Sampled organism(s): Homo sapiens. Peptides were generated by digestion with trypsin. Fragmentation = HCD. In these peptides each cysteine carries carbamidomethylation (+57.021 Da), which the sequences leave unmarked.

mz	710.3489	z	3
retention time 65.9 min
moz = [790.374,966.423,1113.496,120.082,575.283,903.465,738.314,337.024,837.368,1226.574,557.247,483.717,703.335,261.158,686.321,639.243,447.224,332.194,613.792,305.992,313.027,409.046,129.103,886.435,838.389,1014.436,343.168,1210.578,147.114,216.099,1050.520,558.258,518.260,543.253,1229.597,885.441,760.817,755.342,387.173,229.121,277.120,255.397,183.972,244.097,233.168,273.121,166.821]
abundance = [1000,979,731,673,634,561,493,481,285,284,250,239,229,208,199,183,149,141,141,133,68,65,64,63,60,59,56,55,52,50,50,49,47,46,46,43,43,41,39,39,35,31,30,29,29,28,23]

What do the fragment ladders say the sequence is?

The precursor at m/z 710.3489 with charge 3+ has a neutral mass of 2128.025 Da.

y series, reading in from the C-terminus, initial value water plus a proton (19.018):
y1 147.114: +128.096 = K
y2 261.158: +114.044 = N
y3 332.194: +71.036 = A
y4 447.224: +115.030 = D
y5 518.260: +71.036 = A
y6 575.283: +57.023 = G
y7 703.335: +128.052 = Q
y8 790.374: +87.039 = S
y9 903.465: +113.091 = L/I
The last y ion falls 1225.57 short of MH+, which corresponds to an unread stretch

Reading the b ions from the N-terminus, with a proton (1.007) as the start:
b2 244.097: +243.090 = a gap (could be D + Q, or E + N, or G + W, in either order)
b 639.243: +395.146 = an unread stretch
b 738.314: +99.071 = V
b 837.368: +99.054 = V
b 966.423: +129.055 = E
b 1113.496: +147.073 = F
b 1226.574: +113.078 = L/I

These steps get as far as [gap 243.090][gap 395.146]VVEFLLSQGADANK, leaving the gaps open. Mass does not tell L from I, so L stands for either.

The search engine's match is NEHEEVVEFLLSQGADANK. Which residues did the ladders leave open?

243.090: NE, 243.086 by calculation
395.146: HEE, 395.144 by calculation
Peptide mass: 2128.007 Da (calculated).

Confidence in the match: 0.99
Ion assignments:
* 120.08 = Imm-F
* 129.10 = y(1)-18
* 147.11 = y(1)
* 216.10 = a(2)
* 229.12 = EV internal
* 244.10 = b(2)
* 261.16 = y(2)
* 273.12 = SQG internal
* 277.12 = EF internal
* 332.19 = y(3)
* 343.17 = y(7)-18(2+)
* 387.17 = y(8)-17(2+)
* 447.22 = y(4)
* 483.72 = b(8)(2+)
* 518.26 = y(5)
* 557.25 = b(9)(2+)
* 558.26 = y(6)-17
* 575.28 = y(6)
* 613.79 = b(10)(2+)
* 639.24 = b(5)
* 686.32 = y(7)-17
* 703.34 = y(7)
* 738.31 = b(6)
* 790.37 = y(8)
* 837.37 = b(7)
* 885.44 = y(9)-18
* 886.44 = y(9)-17
* 903.47 = y(9)
* 966.42 = b(8)
* 1113.50 = b(9)
* 1226.57 = b(10)